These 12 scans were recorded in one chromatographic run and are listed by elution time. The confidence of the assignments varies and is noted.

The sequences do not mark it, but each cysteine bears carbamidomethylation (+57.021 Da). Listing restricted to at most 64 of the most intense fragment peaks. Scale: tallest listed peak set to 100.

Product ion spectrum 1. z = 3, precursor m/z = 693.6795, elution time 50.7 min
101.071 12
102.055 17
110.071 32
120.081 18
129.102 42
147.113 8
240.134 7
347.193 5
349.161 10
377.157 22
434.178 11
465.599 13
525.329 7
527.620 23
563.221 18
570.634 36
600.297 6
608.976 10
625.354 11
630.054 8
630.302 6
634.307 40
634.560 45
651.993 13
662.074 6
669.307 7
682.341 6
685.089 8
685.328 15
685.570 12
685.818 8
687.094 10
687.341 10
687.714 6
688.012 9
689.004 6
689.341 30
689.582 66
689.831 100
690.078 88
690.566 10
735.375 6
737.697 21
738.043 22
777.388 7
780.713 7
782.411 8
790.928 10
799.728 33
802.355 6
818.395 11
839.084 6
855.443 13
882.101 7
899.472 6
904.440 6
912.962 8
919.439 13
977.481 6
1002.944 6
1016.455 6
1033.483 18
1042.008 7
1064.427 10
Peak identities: 101.071 = imm(Q); 102.055 = imm(E); 110.071 = imm(H); 120.081 = imm(F); 129.102 = y1-H2O; 147.113 = y1; 347.193 = y3; 818.395 = y7; 899.472 = b8; 919.439 = y8; 1016.455 = y9-NH3; 1033.483 = y9
Candidates, best first:
- SKHFLAQSFNTNEDIAEK | highly likely, 90%
Intensity explained: 18%; Residues the ladder does not order: S1-S8, N12-I15, A16-E17

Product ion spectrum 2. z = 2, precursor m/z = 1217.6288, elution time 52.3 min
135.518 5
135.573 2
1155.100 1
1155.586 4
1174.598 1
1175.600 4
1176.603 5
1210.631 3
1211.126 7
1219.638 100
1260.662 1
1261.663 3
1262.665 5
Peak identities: 1174.598 = b10; 1260.662 = y11
Candidates, best first:
- NALRRPSYTN(+0.98)GPQEIYIQQGK | about even, 50%
- N(+0.98)ALRRPSYTNGPQEIYIQQGK | less likely, 5%

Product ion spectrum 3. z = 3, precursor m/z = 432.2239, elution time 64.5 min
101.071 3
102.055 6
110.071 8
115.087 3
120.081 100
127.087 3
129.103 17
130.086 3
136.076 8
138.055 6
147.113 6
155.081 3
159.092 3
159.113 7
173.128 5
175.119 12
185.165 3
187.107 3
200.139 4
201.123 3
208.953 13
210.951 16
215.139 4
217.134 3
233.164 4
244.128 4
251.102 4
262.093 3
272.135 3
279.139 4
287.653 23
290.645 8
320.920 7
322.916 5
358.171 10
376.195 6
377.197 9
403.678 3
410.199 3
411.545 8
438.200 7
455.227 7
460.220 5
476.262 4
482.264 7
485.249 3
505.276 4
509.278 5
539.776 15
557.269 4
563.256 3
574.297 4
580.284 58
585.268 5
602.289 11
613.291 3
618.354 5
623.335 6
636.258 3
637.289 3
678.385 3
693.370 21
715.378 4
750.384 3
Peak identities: 120.081 = imm(F); 175.119 = y1; 244.128 = b2; 272.135 = y2-NH3; 290.645 = y5^2; 358.171 = b3; 376.195 = y3; 438.200 = b4-NH3; 455.227 = b4; 563.256 = y5-NH3; 574.297 = a5; 580.284 = y5; 585.268 = b5-NH3; 602.289 = b5; 693.370 = y6; 715.378 = b6
Candidates, best first:
- N(+0.98)KNPFLFGSNR | highly likely, 85%
- NKN(+0.98)PFLFGSNR | less likely, 15%
Intensity explained: 49%; Residues the ladder does not order: N1-K2, F7-G8, S9-N10

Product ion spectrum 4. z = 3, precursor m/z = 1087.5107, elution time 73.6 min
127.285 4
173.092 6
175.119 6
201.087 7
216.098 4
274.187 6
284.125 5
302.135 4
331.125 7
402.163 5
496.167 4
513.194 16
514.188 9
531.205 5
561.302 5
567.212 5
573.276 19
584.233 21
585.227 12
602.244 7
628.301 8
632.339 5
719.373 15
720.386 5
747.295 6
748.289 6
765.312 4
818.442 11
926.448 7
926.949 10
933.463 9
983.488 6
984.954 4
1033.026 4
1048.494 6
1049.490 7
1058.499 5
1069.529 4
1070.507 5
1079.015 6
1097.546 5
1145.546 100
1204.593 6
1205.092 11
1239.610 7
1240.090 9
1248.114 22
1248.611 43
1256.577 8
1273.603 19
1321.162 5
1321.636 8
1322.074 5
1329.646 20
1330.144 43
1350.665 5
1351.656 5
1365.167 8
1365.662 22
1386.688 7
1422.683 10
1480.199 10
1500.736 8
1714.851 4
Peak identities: 173.092 = a2; 175.119 = y1; 201.087 = b2; 216.098 = internal-NT; 274.187 = y2; 284.125 = b3-H2O; 302.135 = b3; 331.125 = internal-TN(+0.98)N; 402.163 = internal-ATN(+0.98)N; 513.194 = b5-H2O; 514.188 = b5-NH3; 531.205 = b5; 561.302 = y5; 573.276 = y11^2; 584.233 = b6-H2O; 602.244 = b6; 628.301 = y12-H2O^2; 632.339 = y6; 719.373 = y7; 747.295 = b7-H2O; 748.289 = b7-NH3; 765.312 = b7; 818.442 = y8; 926.448 = y17^2; 926.949 = y17^2+i; 933.463 = y9; 984.954 = b18-H2O^2; 1048.494 = y10; 1049.490 = b19-NH3^2; 1145.546 = y11; 1204.593 = y22^2; 1205.092 = y22^2+i; 1239.610 = y23-NH3^2; 1248.114 = y23^2; 1248.611 = y23^2+i; 1256.577 = y12-NH3; 1273.603 = y12; 1329.646 = y24^2; 1330.144 = y24^2+i; 1365.167 = y25^2; 1365.662 = y25^2+i; 1386.688 = y13; 1500.736 = y14; 1714.851 = y16
Candidates, best first:
- EATN(+0.98)NAYSNTEVIHDVNIQPDDVSATGEVR at M+1 | more likely than not, 80%

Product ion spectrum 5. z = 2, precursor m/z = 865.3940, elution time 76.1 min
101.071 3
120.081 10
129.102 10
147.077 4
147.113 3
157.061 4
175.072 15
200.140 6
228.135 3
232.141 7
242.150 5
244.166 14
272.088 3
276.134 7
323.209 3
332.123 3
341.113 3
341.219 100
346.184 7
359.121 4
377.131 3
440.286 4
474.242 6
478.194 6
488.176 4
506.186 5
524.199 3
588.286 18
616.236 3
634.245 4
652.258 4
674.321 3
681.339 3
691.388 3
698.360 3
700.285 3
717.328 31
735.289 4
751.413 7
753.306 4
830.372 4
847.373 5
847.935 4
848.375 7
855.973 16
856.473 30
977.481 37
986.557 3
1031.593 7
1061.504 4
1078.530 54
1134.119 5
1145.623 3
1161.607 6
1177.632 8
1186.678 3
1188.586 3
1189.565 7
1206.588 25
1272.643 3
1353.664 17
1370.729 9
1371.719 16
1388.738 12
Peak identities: 101.071 = imm(Q); 120.081 = imm(F); 147.077 = a2; 157.061 = b2-H2O; 175.072 = b2; 232.141 = y2; 272.088 = b3-H2O; 276.134 = internal-FQ; 346.184 = y3; 359.121 = b4-H2O; 377.131 = b4; 474.242 = y4; 478.194 = internal-N(+0.98)SFQ; 506.186 = b5-H2O; 524.199 = b5; 588.286 = y5; 634.245 = b6-H2O; 652.258 = b6; 717.328 = y6; 735.289 = b7-H2O; 753.306 = b7; 847.373 = y7-NH3; 848.375 = b8-H2O; 977.481 = y8; 1061.504 = y9-NH3; 1078.530 = y9; 1188.586 = y10-H2O; 1189.565 = y10-NH3; 1206.588 = y10; 1353.664 = y11
Candidates, best first:
- SSN(+0.98)SFQTLFENQNGR | almost certain, 99%
Intensity explained: 50%; Residues the ladder does not order: N3-S4, L8-F9, G14-R15

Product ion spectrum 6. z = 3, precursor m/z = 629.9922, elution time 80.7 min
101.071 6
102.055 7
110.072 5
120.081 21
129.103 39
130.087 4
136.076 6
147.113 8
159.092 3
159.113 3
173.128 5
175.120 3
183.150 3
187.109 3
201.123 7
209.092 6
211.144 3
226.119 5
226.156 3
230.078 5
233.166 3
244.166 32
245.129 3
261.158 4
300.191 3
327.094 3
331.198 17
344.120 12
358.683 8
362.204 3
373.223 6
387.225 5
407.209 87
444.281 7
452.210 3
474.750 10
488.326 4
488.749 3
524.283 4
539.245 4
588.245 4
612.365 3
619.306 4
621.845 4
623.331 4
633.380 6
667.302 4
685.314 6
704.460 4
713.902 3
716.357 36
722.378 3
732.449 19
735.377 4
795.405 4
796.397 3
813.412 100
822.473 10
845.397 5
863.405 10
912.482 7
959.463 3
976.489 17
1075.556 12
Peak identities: 101.071 = imm(Q); 102.055 = imm(E); 120.081 = imm(F); 129.103 = y1-H2O; 130.087 = y1-NH3; 147.113 = y1; 226.119 = internal-PQ; 230.078 = b2; 233.166 = internal-FL-CO; 245.129 = internal-PF; 261.158 = internal-FL; 327.094 = b3-NH3; 344.120 = b3; 358.683 = y6^2; 362.204 = y3; 373.223 = internal-PFK; 407.209 = y7^2; 488.326 = internal-KFLV; 488.749 = b8^2; 539.245 = internal-PPQES; 588.245 = b5; 619.306 = y5; 633.380 = internal-PFKFL; 667.302 = internal-PPQESQ; 716.357 = y6; 732.449 = internal-PFKFLV; 795.405 = y7-H2O; 813.412 = y7; 845.397 = b7-H2O; 863.405 = b7; 912.482 = y8; 959.463 = b8-NH3; 976.489 = b8; 1075.556 = b9
Candidates, best first:
- N(+0.98)NNPFKFLVPPQESQK | about even, 50%
- NN(+0.98)NPFKFLVPPQESQK | about even, 50%

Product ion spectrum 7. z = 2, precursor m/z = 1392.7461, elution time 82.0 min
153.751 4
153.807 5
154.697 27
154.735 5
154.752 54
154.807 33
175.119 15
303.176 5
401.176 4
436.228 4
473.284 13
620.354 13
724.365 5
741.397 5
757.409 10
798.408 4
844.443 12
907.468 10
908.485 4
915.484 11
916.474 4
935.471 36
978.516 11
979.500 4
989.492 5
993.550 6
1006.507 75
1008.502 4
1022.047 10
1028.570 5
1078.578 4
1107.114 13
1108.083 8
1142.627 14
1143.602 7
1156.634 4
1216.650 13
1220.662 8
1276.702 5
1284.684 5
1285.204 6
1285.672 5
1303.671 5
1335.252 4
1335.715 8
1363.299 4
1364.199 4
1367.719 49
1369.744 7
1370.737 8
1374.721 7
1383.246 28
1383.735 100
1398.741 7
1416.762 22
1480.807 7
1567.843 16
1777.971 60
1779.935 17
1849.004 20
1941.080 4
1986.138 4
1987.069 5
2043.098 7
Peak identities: 175.119 = y1; 303.176 = y2; 401.176 = b4; 473.284 = y4; 620.354 = y5; 724.365 = b8-NH3; 741.397 = b8; 757.409 = y6; 798.408 = b9; 844.443 = y7; 915.484 = y8; 935.471 = b10; 978.516 = a11; 989.492 = b11-NH3; 993.550 = y18^2; 1006.507 = b11; 1022.047 = y19^2; 1028.570 = y9; 1078.578 = y20^2; 1107.114 = y21^2; 1142.627 = y22^2; 1156.634 = y10; 1216.650 = b13; 1220.662 = y24^2; 1284.684 = y25^2; 1285.672 = b14-H2O; 1303.671 = b14; 1367.719 = y12; 1383.246 = p-H2O^2; 1383.735 = p-NH3^2; 1398.741 = b15-H2O; 1416.762 = b15; 1480.807 = y13; 1567.843 = y14; 1777.971 = y16; 1849.004 = y17; 2043.098 = y19
Candidates, best first:
- NTQGVAGLGHAPISLPNQLASHFGLQR at M+1 | almost certain, 99%
Intensity explained: 71%; Residues the ladder does not order: N1-T2, P12-I13, P16-N17, G24-L25

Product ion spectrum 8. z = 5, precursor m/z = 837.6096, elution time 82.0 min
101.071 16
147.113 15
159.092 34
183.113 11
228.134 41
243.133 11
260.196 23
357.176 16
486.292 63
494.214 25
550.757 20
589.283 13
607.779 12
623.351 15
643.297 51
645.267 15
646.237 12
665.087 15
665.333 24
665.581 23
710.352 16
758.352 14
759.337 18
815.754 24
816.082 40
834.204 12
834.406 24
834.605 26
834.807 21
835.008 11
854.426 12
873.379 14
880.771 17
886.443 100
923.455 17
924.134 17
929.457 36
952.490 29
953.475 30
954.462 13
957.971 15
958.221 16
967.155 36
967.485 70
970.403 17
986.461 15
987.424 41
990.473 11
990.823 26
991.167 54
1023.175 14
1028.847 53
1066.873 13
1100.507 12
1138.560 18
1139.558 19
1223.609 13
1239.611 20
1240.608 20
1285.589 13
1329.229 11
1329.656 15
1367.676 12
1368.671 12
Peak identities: 101.071 = imm(Q); 147.113 = y1; 159.092 = imm(W); 228.134 = b2; 243.133 = internal-LE; 260.196 = y2; 357.176 = b3; 486.292 = y4; 623.351 = y5; 645.267 = b5; 758.352 = b6; 815.754 = y21^3; 816.082 = y21^3+i; 834.204 = p-NH3^5; 834.406 = p-NH3^5+i; 834.605 = p-NH3^5+2i; 834.807 = p-NH3^5+3i; 873.379 = b7; 886.443 = y23^3; 929.457 = y24^3; 952.490 = y8; 953.475 = y17-H2O^2; 967.155 = y25^3; 967.485 = y25^3+i; 970.403 = b8-NH3; 987.424 = b8; 990.823 = y26^3; 991.167 = y26^3+i; 1028.847 = y27^3; 1100.507 = b9; 1138.560 = y9; 1139.558 = y9+i; 1239.611 = y10; 1240.608 = y10+i; 1285.589 = b11; 1367.676 = y11; 1368.671 = y11+i
Candidates, best first:
- LNECQLN(+0.98)NLNALEPDHRVESEGGLIQTWNSQHPELK | more likely than not, 65%
- LNECQLNN(+0.98)LNALEPDHRVESEGGLIQTWNSQHPELK | less likely, 25%

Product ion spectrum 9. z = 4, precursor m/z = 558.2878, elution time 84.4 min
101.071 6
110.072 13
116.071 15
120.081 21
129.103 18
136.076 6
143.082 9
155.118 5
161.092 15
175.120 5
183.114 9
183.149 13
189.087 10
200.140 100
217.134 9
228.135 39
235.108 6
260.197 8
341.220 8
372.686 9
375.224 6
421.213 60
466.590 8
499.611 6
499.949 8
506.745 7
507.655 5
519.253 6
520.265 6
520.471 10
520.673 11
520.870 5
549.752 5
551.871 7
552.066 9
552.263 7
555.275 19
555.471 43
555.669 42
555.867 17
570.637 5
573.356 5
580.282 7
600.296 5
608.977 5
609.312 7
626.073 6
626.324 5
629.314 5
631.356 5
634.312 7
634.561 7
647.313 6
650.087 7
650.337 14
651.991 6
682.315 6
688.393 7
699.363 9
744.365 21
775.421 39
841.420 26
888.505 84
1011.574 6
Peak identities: 101.071 = a1; 120.081 = imm(F); 175.120 = y1; 200.140 = a2; 228.135 = b2; 372.686 = y6^2; 421.213 = y7^2; 506.745 = b9-H2O^2; 519.253 = y4; 580.282 = b10-H2O^2; 647.313 = y5; 682.315 = b6-NH3; 744.365 = y6; 841.420 = y7
Candidates, best first:
- QVKN(+0.98)NNPFSFLVPPQESQR | less likely, 35%
- QVKNN(+0.98)NPFSFLVPPQESQR | less likely, 25%
- QVKNNN(+0.98)PFSFLVPPQESQR | less likely, 20%

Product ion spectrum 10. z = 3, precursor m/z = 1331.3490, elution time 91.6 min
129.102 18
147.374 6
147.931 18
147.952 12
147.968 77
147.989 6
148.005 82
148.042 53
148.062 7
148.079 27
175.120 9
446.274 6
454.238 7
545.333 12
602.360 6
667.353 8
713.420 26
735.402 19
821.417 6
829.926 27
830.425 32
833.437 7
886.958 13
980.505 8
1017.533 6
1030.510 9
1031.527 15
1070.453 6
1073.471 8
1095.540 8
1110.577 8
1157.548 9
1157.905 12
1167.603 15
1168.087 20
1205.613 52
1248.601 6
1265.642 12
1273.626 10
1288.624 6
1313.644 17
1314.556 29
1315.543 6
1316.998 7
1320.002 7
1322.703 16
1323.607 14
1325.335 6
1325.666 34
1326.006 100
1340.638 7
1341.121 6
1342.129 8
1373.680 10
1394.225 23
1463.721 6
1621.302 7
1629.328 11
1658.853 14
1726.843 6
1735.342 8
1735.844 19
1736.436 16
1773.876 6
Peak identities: 175.120 = y1; 446.274 = y4; 545.333 = y5; 602.360 = y6; 667.353 = y12^2; 735.402 = b7; 821.417 = y15-NH3^2; 829.926 = y15^2; 830.425 = y15^2+i; 833.437 = y8; 886.958 = y16^2; 1017.533 = b19^2; 1030.510 = y18^2; 1110.577 = b20^2; 1167.603 = b21^2; 1205.613 = y11; 1325.335 = p-H2O^3; 1325.666 = p-NH3^3; 1326.006 = p-NH3^3+i; 1394.225 = b25^2; 1463.721 = b13; 1629.328 = y29^2; 1658.853 = y15; 1726.843 = y31-NH3^2; 1735.342 = y31^2; 1735.844 = y31^2+i; 1773.876 = b32^2
Candidates, best first:
- LN(-17.03)ALKPDNRIESEGGLIETWNPNNKPFQCAGVALSR | less likely, 30%

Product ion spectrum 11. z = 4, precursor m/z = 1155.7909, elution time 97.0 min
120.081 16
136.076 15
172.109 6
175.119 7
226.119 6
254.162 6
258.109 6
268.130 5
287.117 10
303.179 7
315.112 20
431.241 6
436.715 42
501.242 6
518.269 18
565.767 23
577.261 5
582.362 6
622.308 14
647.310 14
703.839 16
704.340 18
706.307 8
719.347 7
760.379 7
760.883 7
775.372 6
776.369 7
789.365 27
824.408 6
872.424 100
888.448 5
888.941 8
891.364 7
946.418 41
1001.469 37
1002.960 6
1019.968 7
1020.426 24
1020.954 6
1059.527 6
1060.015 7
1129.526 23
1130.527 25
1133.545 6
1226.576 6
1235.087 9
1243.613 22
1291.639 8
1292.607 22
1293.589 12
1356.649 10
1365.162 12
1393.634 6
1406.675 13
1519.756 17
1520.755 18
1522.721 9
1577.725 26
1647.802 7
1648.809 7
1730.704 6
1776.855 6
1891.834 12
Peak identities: 120.081 = imm(F); 136.076 = imm(Y); 175.119 = y1; 226.119 = internal-PQ; 254.162 = b2; 258.109 = internal-QE; 303.179 = y2; 315.112 = internal-PGC; 431.241 = y3; 436.715 = y7^2; 501.242 = b9^2; 518.269 = y4; 565.767 = b10^2; 577.261 = internal-PSTYQ; 622.308 = b11^2; 647.310 = y5; 703.839 = b12^2; 704.340 = b12^2+i; 706.307 = internal-PSTYQE; 719.347 = b6; 760.379 = b13^2; 760.883 = b13^2+i; 775.372 = y6; 776.369 = b7; 789.365 = y13^2; 824.408 = b14^2; 872.424 = y7; 888.448 = b15^2; 888.941 = b15^2+i; 946.418 = y16^2; 1001.469 = b9; 1019.968 = y17^2; 1059.527 = b19^2; 1129.526 = y9; 1130.527 = b10; 1226.576 = b11-NH3; 1235.087 = b22^2; 1243.613 = b11; 1291.639 = b23^2; 1292.607 = y10; 1356.649 = b24-NH3^2; 1365.162 = b24^2; 1393.634 = y11; 1406.675 = b12; 1519.756 = b13; 1520.755 = b13+i; 1577.725 = y13; 1647.802 = b14; 1648.809 = b14+i; 1891.834 = y16
Candidates, best first:
- RPSYTNGPQEIYIQQGN(+0.98)GIFGM(+15.99)IFPGCPSTYQEPQESQQR | more likely than not, 80%
- RPSYTNGPQEIYIQQ(+0.98)GNGIFGM(+15.99)IFPGCPSTYQEPQESQQR | less likely, 15%

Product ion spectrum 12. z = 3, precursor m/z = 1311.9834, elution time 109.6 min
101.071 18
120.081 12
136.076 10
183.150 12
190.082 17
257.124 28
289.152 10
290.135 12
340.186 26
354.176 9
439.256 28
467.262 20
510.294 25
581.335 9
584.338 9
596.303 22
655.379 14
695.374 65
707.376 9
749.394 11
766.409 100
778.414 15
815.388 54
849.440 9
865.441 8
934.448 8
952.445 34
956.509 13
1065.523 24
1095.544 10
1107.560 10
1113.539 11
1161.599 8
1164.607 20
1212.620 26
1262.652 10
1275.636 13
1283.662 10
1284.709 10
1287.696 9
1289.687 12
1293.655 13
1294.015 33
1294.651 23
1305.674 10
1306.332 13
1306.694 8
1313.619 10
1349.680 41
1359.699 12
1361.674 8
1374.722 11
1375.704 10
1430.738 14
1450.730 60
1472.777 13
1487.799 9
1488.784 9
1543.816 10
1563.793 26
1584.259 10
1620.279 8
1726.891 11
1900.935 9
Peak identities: 101.071 = a2; 120.081 = imm(F); 136.076 = imm(Y); 190.082 = y2; 257.124 = b3; 289.152 = y3; 340.186 = internal-PIE; 354.176 = b4; 439.256 = internal-PIEV; 467.262 = b5; 510.294 = internal-PIEVA; 596.303 = b6; 695.374 = b7; 707.376 = internal-PSYVFL; 749.394 = b8-NH3; 766.409 = b8; 815.388 = y9; 934.448 = y10-H2O; 952.445 = y10; 1065.523 = y11; 1095.544 = b11-H2O; 1113.539 = b11; 1164.607 = y12; 1212.620 = b12; 1275.636 = y13-NH3; 1349.680 = y14; 1359.699 = b13; 1450.730 = y15; 1472.777 = b14; 1543.816 = b15; 1563.793 = y16; 1584.259 = y30^2; 1726.891 = y17; 1900.935 = y19
Candidates, best first:
- AGQPIEVAPSYVFLASNQCSSYITGQVLHPN(+0.98)GGTVVNG at M+1 | highly likely, 85%
Intensity explained: 70%; Residues the ladder does not order: A1-Q3, P9-Y11, S16-C19, G25-Q26, P30-V35, N37-G38

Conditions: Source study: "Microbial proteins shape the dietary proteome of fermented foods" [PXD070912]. The sample: material: tempeh; extract: SDS lysate, S-Trap tryptic peptides. The peptides result from digestion with trypsin. These are HCD spectra acquired on Orbitrap Exploris 480.